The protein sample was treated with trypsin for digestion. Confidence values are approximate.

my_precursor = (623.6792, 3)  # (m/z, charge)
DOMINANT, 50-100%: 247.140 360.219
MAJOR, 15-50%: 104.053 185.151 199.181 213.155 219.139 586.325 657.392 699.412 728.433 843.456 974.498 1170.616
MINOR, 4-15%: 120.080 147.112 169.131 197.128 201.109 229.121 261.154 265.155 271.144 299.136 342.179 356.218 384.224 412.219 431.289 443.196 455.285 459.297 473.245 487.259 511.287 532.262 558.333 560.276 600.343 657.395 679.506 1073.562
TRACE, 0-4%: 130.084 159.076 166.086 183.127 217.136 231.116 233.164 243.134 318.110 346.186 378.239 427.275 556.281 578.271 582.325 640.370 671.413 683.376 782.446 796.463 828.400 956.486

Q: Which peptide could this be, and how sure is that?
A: LIEVMLPVMDAPSNLVK
Confidence in the match: 99%
Close rivals: none close

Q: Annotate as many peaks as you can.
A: {"y1": 147.112, "y6": 657.392, "y7": 728.433, "y8": 843.456, "y9": 974.498, "y10": 1073.562, "y11": 1170.616, "b3": 356.218, "b4": 455.285, "b5": 586.325, "b6": 699.412, "b7": 796.463, "y6-NH3": 640.370, "y9-H2O": 956.486, "a2": 199.181, "a5": 558.333, "a6": 671.413, "int(PSN)": 299.136, "int(MDA)": 318.110, "int(PSNL)": 412.219, "int(PVMD)": 443.196, "int(IEVM)": 473.245, "int(PSNLV)": 511.287, "imm(M)": 104.053}

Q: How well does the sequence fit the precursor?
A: Compared with the calculated m/z (623.6790), the error amounts to +0.3 ppm.

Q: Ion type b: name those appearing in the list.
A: b3, b4, b5, b6 and b7.